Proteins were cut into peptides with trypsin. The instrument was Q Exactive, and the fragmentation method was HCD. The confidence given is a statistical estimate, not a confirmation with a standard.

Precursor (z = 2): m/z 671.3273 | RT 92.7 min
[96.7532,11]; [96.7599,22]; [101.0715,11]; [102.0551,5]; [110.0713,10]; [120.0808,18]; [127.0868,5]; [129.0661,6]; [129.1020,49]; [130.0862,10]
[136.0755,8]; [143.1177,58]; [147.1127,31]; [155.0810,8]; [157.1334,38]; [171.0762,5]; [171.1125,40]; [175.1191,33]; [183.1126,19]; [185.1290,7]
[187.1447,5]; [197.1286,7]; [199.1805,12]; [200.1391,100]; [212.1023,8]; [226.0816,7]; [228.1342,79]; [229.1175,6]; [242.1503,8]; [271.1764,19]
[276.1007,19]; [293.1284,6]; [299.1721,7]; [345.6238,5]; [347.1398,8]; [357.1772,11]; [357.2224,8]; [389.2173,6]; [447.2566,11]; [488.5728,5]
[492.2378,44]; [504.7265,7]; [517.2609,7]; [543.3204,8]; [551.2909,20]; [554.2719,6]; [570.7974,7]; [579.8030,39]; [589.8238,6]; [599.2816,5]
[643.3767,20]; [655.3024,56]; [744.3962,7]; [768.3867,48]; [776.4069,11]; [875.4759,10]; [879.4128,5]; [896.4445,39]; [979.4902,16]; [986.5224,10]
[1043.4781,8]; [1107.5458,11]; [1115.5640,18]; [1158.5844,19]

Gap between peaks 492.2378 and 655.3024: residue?
Gap: 163.0646 | Match: tyrosine (Y) | Residue mass: 163.0633

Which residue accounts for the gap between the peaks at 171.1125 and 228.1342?
Subtraction gives 57.0217, which matches the residue mass of glycine (G) (57.0215).

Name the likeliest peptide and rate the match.
VAGAM[Oxidation]QLYSTER
Match confidence: secure, 99%

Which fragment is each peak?
101.07,imm(Q)
102.06,imm(E)
129.07,AG internal
136.08,imm(Y)
143.12,a2
171.11,b2
175.12,y1
200.14,a3
228.13,b3
242.15,QL internal
271.18,a4
276.10,M[Oxidation]Q internal
299.17,b4
347.14,AM[Oxidation]Q internal
492.24,y4
655.30,y5
768.39,y6
879.41,y7-NH3
896.44,y7
1043.48,y8
1107.55,y10-CH4SO

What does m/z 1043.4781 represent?
The ion at m/z 1043.4781 is y8, corresponding to the last 8 residues (MQLYSTER), charge 1+.

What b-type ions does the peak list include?
b2, b3 and b4.

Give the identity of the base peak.
The ion a3 gives the peak at m/z 200.1391; it corresponds to the first 3 residues (VAG), charge 1+, minus CO.